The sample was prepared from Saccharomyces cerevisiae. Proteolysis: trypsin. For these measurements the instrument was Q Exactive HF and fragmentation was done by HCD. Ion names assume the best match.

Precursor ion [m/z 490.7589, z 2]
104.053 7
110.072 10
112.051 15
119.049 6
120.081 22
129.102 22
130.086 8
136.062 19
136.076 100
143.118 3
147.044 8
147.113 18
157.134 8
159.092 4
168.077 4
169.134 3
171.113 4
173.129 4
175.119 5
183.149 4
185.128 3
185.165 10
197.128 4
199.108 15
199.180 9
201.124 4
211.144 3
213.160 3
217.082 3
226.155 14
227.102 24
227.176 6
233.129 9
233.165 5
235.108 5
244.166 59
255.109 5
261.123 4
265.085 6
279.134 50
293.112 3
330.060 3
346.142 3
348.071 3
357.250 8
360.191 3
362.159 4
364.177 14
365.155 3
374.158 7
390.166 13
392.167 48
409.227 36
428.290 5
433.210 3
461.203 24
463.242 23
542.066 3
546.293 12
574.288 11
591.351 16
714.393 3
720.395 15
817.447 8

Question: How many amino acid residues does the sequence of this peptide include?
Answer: Residues: 8.

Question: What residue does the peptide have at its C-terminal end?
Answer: Lysine (K)

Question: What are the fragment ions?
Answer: 129.10 -> y1-H2O, 130.09 -> y1-NH3, 136.08 -> Y immonium, 147.11 -> y1, 226.16 -> y2-H2O, 233.13 -> a2, 244.17 -> y2, 261.12 -> b2, 357.25 -> y3, 390.17 -> b3, 409.23 -> y7++, 428.29 -> y4, 461.20 -> internal PEYA, 574.29 -> internal PEYAL, 591.35 -> y5, 720.40 -> y6, 817.45 -> y7

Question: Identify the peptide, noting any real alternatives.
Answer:
  YPEYALPK, 0.99

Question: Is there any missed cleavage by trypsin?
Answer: No, none.